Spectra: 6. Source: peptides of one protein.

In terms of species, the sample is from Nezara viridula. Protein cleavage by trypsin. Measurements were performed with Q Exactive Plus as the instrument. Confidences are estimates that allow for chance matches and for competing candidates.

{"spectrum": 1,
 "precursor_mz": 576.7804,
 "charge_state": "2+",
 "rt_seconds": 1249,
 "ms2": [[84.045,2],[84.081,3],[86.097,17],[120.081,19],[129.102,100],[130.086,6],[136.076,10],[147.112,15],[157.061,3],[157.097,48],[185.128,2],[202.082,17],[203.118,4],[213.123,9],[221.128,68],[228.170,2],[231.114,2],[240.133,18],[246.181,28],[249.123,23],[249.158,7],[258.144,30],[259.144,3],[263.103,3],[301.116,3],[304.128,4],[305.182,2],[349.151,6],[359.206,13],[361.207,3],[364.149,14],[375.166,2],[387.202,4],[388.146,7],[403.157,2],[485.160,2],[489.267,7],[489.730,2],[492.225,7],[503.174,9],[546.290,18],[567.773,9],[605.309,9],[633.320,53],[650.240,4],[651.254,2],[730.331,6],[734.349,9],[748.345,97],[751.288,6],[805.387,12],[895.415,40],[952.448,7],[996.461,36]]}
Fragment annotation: y1 = 147.112 | y2 = 246.181 | y3 = 361.207 | y5 = 489.267 | y6 = 546.290 | y7 = 633.320 | y8 = 748.345 | y9 = 895.415 | y10 = 996.461 | b2 = 157.097 | b3 = 258.144 | y1-NH3 = 130.086 | y2-H2O = 228.170 | y8-H2O = 730.331 | y10-H2O^2 = 489.730 | b3-H2O = 240.133 | b4-H2O = 387.202 | a2 = 129.102 | precursor-H2O^2 = 567.773 | internal TF-CO = 221.128 | internal TF-H2O = 231.114 | internal TF = 249.123 | internal FD = 263.103 | internal GGAD = 301.116 | internal TFD = 364.149 | Imm-K-NH3 = 84.081 | Imm-F = 120.081
Assignment: GVTFDSGGADVK (firm, 99%)
Likely also present: SNFAEIC(cam)QGK (2+, m/z 577.27): b2 = 202.082 | b3 = 349.151 | y4 = 492.225 | y5 = 605.309 | y6 = 734.349 | y7 = 805.387 | y8 = 952.448

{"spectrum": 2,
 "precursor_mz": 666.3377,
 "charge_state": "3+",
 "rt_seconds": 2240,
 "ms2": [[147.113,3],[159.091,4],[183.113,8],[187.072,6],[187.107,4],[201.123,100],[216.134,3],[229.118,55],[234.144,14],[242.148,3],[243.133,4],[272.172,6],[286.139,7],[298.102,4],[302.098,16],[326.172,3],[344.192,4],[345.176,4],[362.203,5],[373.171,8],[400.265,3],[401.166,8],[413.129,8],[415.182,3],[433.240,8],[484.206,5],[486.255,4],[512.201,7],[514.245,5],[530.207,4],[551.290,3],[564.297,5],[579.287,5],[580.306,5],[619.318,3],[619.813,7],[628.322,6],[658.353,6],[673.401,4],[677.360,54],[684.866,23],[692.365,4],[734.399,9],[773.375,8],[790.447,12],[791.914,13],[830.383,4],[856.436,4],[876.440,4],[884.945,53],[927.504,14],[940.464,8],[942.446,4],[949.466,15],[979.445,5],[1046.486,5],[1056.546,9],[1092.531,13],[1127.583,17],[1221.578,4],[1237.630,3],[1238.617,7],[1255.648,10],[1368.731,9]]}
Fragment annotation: y1 = 147.113 | y2 = 234.144 | y3 = 362.203 | y4 = 433.240 | y5 = 580.306 | y6 = 677.360 | y7 = 790.447 | y8 = 927.504 | y9 = 1056.546 | y10 = 1127.583 | y10^2 = 564.297 | y11 = 1255.648 | y11^2 = 628.322 | y12 = 1368.731 | y12^2 = 684.866 | y13^2 = 734.399 | y14^2 = 791.914 | y15^2 = 856.436 | y16^2 = 884.945 | y17^2 = 949.466 | b2 = 229.118 | b3 = 286.139 | b4 = 415.182 | b5 = 530.207 | y2-H2O = 216.134 | y3-H2O = 344.192 | y3-NH3 = 345.176 | y11-H2O = 1237.630 | y11-NH3 = 1238.617 | y11-H2O^2 = 619.318 | y11-NH3^2 = 619.813 | y16-NH3^2 = 876.440 | y17-H2O^2 = 940.464 | b5-H2O = 512.201 | a2 = 201.123 | internal EG = 187.072 | internal LQ = 242.148 | internal GED = 302.098 | internal GEDV = 401.166
Assignment: VEGEDVLQAEHLPFAQSK (firm, 99%)
Likely also present: DLIEVAHPQPLDATDSWDEEKPR (4+, m/z 666.07): y2 = 272.172 | y3 = 400.265 | y5 = 658.353 | y6 = 773.375 | y8 = 1046.486

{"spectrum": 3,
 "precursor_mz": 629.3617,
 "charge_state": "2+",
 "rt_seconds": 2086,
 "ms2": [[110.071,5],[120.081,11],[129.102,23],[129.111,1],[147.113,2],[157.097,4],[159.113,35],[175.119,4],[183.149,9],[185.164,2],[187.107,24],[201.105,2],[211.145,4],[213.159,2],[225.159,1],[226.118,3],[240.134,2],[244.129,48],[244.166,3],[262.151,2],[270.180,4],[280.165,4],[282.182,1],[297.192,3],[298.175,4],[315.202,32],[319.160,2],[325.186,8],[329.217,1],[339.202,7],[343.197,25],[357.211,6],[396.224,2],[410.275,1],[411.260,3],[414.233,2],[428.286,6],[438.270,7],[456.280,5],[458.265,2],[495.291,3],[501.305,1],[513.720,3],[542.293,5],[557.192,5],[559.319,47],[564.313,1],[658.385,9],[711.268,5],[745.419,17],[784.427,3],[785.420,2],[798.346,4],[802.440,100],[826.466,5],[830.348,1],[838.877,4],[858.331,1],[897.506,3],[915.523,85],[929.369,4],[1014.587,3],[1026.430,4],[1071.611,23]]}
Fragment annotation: y1 = 175.119 | y2 = 262.151 | y5 = 559.319 | y6 = 658.385 | y7 = 745.419 | y8 = 802.440 | y9 = 915.523 | y9^2 = 458.265 | y10 = 1014.587 | y11 = 1071.611 | b2 = 187.107 | b3 = 244.129 | b4 = 343.197 | b5 = 456.280 | y5-NH3 = 542.293 | y8-H2O = 784.427 | y8-NH3 = 785.420 | y9-H2O = 897.506 | b3-H2O = 226.118 | b4-H2O = 325.186 | b5-H2O = 438.270 | b6-H2O = 495.291 | a2 = 159.113 | a4 = 315.202 | a5 = 428.286 | internal VG-CO = 129.102 | internal VG = 157.097 | internal VL-CO = 185.164 | internal VL = 213.159 | internal GVL = 270.180 | internal PSI-H2O = 280.165 | internal PSI = 298.175 | internal VLGS = 357.211
Assignment: SVGVLGSVPSISR (firm, 99%)

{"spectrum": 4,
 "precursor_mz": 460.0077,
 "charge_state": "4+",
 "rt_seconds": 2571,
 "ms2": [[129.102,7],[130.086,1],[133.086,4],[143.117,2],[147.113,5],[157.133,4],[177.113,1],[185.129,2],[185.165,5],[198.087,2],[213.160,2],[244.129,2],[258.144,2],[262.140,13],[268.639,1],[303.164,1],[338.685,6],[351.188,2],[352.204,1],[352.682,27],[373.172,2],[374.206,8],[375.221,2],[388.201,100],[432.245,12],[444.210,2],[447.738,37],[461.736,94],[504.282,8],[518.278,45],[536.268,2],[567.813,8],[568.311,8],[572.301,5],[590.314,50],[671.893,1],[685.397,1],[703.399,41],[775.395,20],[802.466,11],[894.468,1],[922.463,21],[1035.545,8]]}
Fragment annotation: y1 = 147.113 | y2 = 262.140 | y3 = 375.221 | y4 = 432.245 | y6 = 590.314 | y7 = 703.399 | y7^2 = 352.204 | y8 = 802.466 | b3 = 351.188 | b5 = 536.268 | b5^2 = 268.639 | b7^2 = 352.682 | b8 = 775.395 | b8^2 = 388.201 | b9 = 922.463 | b9^2 = 461.736 | b10 = 1035.545 | b10^2 = 518.278 | b11^2 = 567.813 | y1-H2O = 129.102 | y1-NH3 = 130.086 | y2-H2O = 244.129 | y6-H2O = 572.301 | a9 = 894.468 | internal LA-CO = 157.133 | internal LA = 185.129 | internal LV-CO = 185.165 | internal LV = 213.160 | internal SGL = 258.144 | internal SGLD = 373.172 | b11^2 isotope = 568.311
Assignment: RGHQGPAAFLVLASGLDK (firm, 99%)

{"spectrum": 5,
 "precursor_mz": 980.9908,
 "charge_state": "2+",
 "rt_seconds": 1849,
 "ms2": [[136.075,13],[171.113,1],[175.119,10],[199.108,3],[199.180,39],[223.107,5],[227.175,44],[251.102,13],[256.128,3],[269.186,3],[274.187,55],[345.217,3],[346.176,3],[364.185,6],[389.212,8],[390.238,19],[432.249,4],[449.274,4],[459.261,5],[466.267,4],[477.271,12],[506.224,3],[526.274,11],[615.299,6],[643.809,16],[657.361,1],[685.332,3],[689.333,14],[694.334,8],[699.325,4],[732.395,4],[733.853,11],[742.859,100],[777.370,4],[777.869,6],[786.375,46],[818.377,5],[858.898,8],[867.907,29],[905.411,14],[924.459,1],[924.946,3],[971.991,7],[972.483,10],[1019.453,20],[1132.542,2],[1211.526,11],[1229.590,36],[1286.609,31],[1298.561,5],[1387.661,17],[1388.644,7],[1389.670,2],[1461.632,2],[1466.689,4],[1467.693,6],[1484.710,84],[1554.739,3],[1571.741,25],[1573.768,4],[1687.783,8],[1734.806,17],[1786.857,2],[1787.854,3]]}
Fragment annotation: y1 = 175.119 | y2 = 274.187 | y3 = 389.212 | y4 = 526.274 | y5 = 689.333 | y6 = 818.377 | y7 = 905.411 | y8 = 1019.453 | y9 = 1132.542 | y10 = 1229.590 | y10^2 = 615.299 | y11 = 1286.609 | y11^2 = 643.809 | y12 = 1387.661 | y12^2 = 694.334 | y13 = 1484.710 | y13^2 = 742.859 | y14 = 1571.741 | y14^2 = 786.375 | y15 = 1734.806 | y15^2 = 867.907 | b2 = 227.175 | b3 = 390.238 | b4 = 477.271 | b7 = 732.395 | b15 = 1687.783 | b16 = 1786.857 | y12-H2O^2 = 685.332 | y13-H2O = 1466.689 | y13-NH3 = 1467.693 | y13-H2O^2 = 733.853 | y14-H2O^2 = 777.370 | y15-H2O^2 = 858.898 | b4-H2O = 459.261 | b6-H2O = 657.361 | a2 = 199.180 | a4 = 449.274 | precursor-H2O^2 = 971.991 | precursor-NH3^2 = 972.483 | internal PT-CO = 171.113 | internal PT = 199.108 | internal YS-CO = 223.107 | internal YS = 251.102 | internal PTG = 256.128 | internal IYS-H2O = 346.176 | internal IYS = 364.185 | internal PTGPI = 466.267 | Imm-Y = 136.075 | y14-H2O^2 isotope = 777.869 | b16 isotope = 1787.854
Assignment: LIYSPTGPINSEYHDVR (firm, 99%)

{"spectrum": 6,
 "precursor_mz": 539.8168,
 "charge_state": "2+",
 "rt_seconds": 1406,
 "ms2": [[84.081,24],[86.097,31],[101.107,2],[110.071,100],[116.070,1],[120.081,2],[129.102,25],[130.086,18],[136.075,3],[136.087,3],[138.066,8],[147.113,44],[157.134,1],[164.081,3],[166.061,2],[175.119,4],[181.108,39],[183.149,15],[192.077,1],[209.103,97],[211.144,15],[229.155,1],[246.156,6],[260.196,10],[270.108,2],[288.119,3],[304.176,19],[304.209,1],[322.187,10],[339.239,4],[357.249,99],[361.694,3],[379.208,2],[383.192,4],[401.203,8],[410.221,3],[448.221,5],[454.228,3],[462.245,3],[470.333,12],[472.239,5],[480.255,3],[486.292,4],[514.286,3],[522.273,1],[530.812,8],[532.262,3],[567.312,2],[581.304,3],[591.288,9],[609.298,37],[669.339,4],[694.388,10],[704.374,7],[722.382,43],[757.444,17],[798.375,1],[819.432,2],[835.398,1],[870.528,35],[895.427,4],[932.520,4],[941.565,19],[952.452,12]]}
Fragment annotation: y1 = 147.113 | y2 = 260.196 | y3 = 357.249 | y4 = 470.333 | y7 = 757.444 | y8 = 870.528 | y9 = 941.565 | b2 = 209.103 | b3 = 322.187 | b4 = 379.208 | b5 = 480.255 | b6 = 609.298 | b7 = 722.382 | b7^2 = 361.694 | b8 = 819.432 | b8^2 = 410.221 | b9 = 932.520 | y1-H2O = 129.102 | y1-NH3 = 130.086 | y3-H2O = 339.239 | b3-H2O = 304.176 | b5-H2O = 462.245 | b6-H2O = 591.288 | b7-H2O = 704.374 | a2 = 181.108 | a6 = 581.304 | a7 = 694.388 | precursor-H2O^2 = 530.812 | internal IP-CO = 183.149 | internal IP = 211.144 | internal GTE-H2O = 270.108 | internal GTE = 288.119 | internal LGTE = 401.203 | Imm-K-NH3 = 84.081 | Imm-L/I = 86.097 | Imm-K = 101.107 | Imm-H = 110.071
Assignment: HALGTEIPLK (firm, 99%)
Likely also present: KGPEFFEAR (2+, m/z 540.78): y1 = 175.119 | y2 = 246.156 | y5 = 669.339 | y6 = 798.375 | b7 = 835.398 | y7 = 895.427 | y8 = 952.452

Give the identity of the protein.
Cytosol aminopeptidase domain-containing protein (NEZAVI_LOCUS5220, A0A9P0H4J2).

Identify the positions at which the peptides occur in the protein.
LIYSPTGPINSEYHDVR (68-84), SVGVLGSVPSISR (149-161), GVTFDSGGADVK (261-272), VEGEDVLQAEHLPFAQSK (372-389), RGHQGPAAFLVLASGLDK (390-407), HALGTEIPLK (408-417).

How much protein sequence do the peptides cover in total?
They cover 88 of 455 residues (19%).